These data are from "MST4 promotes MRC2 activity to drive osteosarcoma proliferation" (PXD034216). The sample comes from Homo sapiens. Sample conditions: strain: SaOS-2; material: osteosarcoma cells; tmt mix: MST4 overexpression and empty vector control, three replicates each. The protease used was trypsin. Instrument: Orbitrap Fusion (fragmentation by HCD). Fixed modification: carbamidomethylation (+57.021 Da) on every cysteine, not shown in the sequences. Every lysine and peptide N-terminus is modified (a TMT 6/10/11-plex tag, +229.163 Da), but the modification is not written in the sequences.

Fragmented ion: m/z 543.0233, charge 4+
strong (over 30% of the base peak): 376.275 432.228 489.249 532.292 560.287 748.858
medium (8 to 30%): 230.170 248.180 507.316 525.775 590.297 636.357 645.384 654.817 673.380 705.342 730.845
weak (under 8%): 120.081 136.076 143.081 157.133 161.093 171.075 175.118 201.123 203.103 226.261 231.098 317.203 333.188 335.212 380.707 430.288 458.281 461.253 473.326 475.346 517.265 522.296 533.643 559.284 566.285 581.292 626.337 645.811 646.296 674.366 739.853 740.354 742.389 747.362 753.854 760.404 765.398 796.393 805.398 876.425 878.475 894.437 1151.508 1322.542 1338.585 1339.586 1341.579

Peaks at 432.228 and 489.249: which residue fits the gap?
The peaks are 57.021 apart, matching glycine (G) with residue mass 57.021.

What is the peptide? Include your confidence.
1. SN(deam)GALSTEEREEEMK	99%

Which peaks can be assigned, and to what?
376.275 = y1 | 507.316 = y2 | 636.357 = y3 | 765.398 = y4 | 894.437 = y5 | 525.775 = y6 2+ | 590.297 = y7 2+ | 654.817 = y8 2+ | 705.342 = y9 2+ | 748.858 = y10 2+ | 805.398 = y11 2+ | 317.203 = b1 | 432.228 = b2 | 489.249 = b3 | 560.287 = b4 | 760.404 = b6 | 876.425 = y5-H2O | 517.265 = y6-NH3 2+ | 581.292 = y7-H2O 2+ | 645.811 = y8-H2O 2+ | 739.853 = y10-H2O 2+ | 796.393 = y11-H2O 2+ | 742.389 = b6-H2O | 461.253 = a3 | 532.292 = a4 | 201.123 = internal-LS | 203.103 = internal-TE-CO | 231.098 = internal-TE | 230.170 = cleaved tag | 740.354 = y10-H2O 2+ 13C

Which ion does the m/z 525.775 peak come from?
m/z 525.775, ion y6 2+, the last 6 residues (REEEMK), charge 2+.

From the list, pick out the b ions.
b1, b2, b3, b4 and b6.

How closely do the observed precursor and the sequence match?
theoretical_mz=543.0241; error=-1.5 ppm.